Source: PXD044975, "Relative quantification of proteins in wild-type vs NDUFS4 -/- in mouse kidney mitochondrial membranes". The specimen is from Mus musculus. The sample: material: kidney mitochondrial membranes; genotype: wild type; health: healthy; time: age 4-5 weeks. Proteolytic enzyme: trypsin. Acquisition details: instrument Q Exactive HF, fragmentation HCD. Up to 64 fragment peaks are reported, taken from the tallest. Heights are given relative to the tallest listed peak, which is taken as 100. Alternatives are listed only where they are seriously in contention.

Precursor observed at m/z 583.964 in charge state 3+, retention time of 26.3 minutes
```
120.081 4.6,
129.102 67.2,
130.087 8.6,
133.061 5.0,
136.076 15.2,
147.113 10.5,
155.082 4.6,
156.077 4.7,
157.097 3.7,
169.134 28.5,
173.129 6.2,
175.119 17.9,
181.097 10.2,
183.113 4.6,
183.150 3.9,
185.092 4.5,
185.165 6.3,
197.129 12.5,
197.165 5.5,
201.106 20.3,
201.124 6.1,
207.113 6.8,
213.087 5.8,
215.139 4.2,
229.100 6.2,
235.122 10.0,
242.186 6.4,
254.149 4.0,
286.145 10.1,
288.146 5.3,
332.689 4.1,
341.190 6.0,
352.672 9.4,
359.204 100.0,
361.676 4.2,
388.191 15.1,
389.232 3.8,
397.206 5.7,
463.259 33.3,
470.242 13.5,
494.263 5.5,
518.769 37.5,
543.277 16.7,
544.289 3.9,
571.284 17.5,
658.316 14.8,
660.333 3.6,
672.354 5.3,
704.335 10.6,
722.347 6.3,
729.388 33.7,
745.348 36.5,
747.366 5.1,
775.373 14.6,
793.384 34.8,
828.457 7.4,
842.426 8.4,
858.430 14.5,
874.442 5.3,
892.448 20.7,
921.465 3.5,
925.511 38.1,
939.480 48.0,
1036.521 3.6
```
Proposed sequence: HPAVSETAVISSPDPSR, 99%
Mods: none | Calculated monoisotopic mass: 1748.8693 Da | Backbone bonds with an ion: 9 of 16 | Source protein: Acyl-coenzyme A synthetase ACSM2, mitochondrial (Acsm2, Q8K0L3) | Taxon: Mus musculus | Specificity: one end was not made by the enzyme | Residues whose order the peaks leave open: H1-P2, A3-T7, P13-D14, P15-S16
Fragment ions:
  157.097 internal SP-CO
  173.129 internal IS-CO
  175.119 y1
  183.113 internal IS-H2O
  185.092 internal SP
  201.124 internal IS
  213.087 internal PD
  235.122 b2
  286.145 y5++
  288.146 b3-H2O
  341.190 y3-H2O
  352.672 b7-H2O++
  359.204 y3
  361.676 b7++
  388.191 b8-H2O++
  494.263 b10-H2O++
  571.284 y5
  658.316 y6
  704.335 b7-H2O
  722.347 b7
  745.348 y7
  775.373 b8-H2O
  793.384 b8
  858.430 y8
  874.442 b9-H2O
  892.448 b9